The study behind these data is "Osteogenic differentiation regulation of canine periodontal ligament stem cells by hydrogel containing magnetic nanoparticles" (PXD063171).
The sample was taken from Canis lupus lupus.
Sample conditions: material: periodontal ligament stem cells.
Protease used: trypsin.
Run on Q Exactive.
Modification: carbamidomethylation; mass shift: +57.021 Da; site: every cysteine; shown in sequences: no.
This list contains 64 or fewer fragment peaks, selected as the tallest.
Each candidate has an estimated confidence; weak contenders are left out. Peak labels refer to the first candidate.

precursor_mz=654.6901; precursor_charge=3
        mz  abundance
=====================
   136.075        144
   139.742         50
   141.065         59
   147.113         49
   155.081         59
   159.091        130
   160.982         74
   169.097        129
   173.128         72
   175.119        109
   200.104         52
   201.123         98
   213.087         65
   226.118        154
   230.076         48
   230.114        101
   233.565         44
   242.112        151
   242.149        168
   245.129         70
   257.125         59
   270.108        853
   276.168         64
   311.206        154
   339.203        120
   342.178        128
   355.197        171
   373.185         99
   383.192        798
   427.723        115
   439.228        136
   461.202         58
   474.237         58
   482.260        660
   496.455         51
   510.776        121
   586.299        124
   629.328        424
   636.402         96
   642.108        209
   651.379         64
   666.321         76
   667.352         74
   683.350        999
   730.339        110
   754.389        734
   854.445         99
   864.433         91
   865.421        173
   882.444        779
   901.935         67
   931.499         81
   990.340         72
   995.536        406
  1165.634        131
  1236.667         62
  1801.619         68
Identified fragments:
y1 175.119
y2 276.168
y3 439.228
y4 586.299
y5 683.350
y5²⁺ 342.178
y6 754.389
y7 882.444
y8 995.536
y10 1165.634
y11 1236.667
b1 141.065
b2 270.108
b3 383.192
b4 482.260
b5 629.328
b8 854.445
y5-NH3 666.321
y7-H2O 864.433
y7-NH3 865.421
a2 242.112
a3 355.197
int PA 169.097
int QA 200.104
int PAG 226.118
int LQ 242.149
int FP 245.129
int PAGI 339.203
int FPAG 373.185
immonium Y 136.075
Likeliest peptide: [Delta:H(2)C(2)]-NEIVFPAGILQAPFYTR (fairly high, 90%)
Error: +3.8 ppm; Share of listed intensity explained: 78%; Cleavages seen: 16 of 16; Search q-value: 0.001; Measured neutral mass: 1961.048 Da; Residues the ladder does not order: none